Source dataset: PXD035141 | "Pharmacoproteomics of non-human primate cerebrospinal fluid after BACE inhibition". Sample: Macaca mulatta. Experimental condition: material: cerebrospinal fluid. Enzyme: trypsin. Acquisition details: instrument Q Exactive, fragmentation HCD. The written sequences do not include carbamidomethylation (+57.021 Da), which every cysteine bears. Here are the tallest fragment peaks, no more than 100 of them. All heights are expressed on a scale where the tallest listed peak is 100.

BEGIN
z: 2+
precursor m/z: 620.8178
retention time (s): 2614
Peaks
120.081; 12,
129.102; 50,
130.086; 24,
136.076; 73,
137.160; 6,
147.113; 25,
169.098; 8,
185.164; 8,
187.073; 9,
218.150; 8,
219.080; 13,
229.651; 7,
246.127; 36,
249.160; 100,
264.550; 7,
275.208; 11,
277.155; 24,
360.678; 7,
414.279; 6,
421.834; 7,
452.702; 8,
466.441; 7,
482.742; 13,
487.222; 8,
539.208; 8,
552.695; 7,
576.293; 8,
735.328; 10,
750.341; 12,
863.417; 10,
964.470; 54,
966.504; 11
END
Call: YITLDEACKK
Certainty: 98%
Molecular formula: C54H89N13O18S
Monoisotopic mass: 1239.6169 Da
Explained intensity: 66%
Backbone bonds with an ion: 5 of 9
Observed mass: 1239.621 Da
Peak assignments:
129.102 y1-18
130.086 y1-17
136.076 Y immonium
147.113 y1
249.160 a2
275.208 y2
277.155 b2
482.742 y8^2
750.341 y6
863.417 y7
964.470 y8